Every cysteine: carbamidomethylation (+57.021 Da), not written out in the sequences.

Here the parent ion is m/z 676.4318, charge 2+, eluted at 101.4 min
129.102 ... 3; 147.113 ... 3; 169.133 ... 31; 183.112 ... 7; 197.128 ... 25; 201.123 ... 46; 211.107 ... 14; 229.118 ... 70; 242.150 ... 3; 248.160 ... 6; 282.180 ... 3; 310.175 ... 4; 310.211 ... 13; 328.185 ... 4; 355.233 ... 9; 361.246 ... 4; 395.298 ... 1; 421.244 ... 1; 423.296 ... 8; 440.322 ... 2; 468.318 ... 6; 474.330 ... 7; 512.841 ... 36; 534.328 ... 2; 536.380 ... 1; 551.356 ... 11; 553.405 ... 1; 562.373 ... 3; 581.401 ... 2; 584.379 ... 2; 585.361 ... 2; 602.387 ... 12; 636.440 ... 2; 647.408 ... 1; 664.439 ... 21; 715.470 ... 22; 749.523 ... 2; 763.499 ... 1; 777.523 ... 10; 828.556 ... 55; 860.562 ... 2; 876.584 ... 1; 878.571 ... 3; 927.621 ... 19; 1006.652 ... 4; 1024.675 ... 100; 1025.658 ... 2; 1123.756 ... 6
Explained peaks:
  147.113 y1
  248.160 y2
  361.246 y3
  474.330 y4
  602.387 y5
  715.470 y6
  828.556 y7
  927.621 y8
  1024.675 y9
  512.841 y9^2+
  562.373 y10^2+
  229.118 b2
  328.185 b3
  129.102 y1-18
  584.379 y5-18
  585.361 y5-17
  211.107 b2-18
  310.175 b3-18
  201.123 a2
  169.133 int(VP-28)
  197.128 int(VP)
  242.150 int(LQ)
  310.211 int(PVL)
  355.233 int(LLQ)
  423.296 int(PVLL)
  468.318 int(LLQL)
  551.356 int(PVLLQ)
  664.439 int(PVLLQL)
Likeliest peptide: EVVPVLLQLLTK
Posterior probability: 99%
Modified residues: none
Formula: C64H114N14O17
Theoretical neutral mass: 1350.8486 Da
Bonds covered: 10 of 11
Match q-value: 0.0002
Protein: Importin-95 (SMACR_05454, A0A8S8ZI08)
Residues: 326-337
Protein's organism: Sordaria macrospora
Order not fixed by the main ion series: E1-V2

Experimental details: Sample origin: Sordaria macrospora. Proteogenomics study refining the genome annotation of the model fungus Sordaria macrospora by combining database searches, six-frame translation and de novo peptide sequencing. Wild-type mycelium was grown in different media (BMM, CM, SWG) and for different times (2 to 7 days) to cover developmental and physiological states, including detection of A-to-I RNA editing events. Sample details: strain: R19027 (wild type); genotype: wild type; genome: PRJNA391581; material: mycelium; time: 7 days; medium: BMM liquid medium; method: trypsin digestion, pH 8. Proteolysis was carried out with trypsin.